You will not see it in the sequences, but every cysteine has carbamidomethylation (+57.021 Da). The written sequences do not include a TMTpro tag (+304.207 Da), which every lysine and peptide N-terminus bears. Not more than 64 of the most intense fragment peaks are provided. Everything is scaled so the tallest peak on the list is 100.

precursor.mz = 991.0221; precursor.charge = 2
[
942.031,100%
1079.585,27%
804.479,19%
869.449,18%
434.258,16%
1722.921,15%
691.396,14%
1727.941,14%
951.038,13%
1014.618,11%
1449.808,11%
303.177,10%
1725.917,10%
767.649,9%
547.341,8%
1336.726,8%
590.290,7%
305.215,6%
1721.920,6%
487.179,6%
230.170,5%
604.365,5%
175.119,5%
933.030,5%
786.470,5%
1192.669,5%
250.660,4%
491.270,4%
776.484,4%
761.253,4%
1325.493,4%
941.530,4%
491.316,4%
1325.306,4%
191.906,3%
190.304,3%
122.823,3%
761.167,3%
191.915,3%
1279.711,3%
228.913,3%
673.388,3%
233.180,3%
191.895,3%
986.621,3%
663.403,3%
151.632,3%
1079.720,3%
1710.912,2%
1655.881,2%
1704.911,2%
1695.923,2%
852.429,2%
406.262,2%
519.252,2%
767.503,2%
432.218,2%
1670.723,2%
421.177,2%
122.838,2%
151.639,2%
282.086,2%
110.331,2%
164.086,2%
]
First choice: ELGSLPLPLS[Phospho]ASEQR [99%]
Intensity explained: 64% | Taxon: Mus musculus | Observed mass: 1980.030 Da
Peak assignments: 942.031 precursor-H3PO4++, 1079.585 y10-H3PO4, 804.479 b5, 869.449 y8-H3PO4, 434.258 b1, 691.396 b4, 1014.618 b7, 1449.808 y14-H3PO4, 303.177 y2, 547.341 b2, 1336.726 y13-H3PO4, 590.290 y5, 305.215 whole tag, 604.365 b3, 175.119 y1, 786.470 b5-H2O, 1192.669 y11-H3PO4, 776.484 a5, 1279.711 y12-H3PO4, 673.388 b4-H2O, 986.621 a7, 663.403 a4, 406.262 a1, 519.252 y4, 432.218 y3

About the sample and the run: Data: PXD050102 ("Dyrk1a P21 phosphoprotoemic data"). The sample analysed here came from Mus musculus. The sample: material: whole brain; time: postnatal day 21; extract: phosphopeptide immunoaffinity enrichment. For digestion, trypsin was used. The spectra come from Orbitrap Fusion, and fragmentation was by HCD.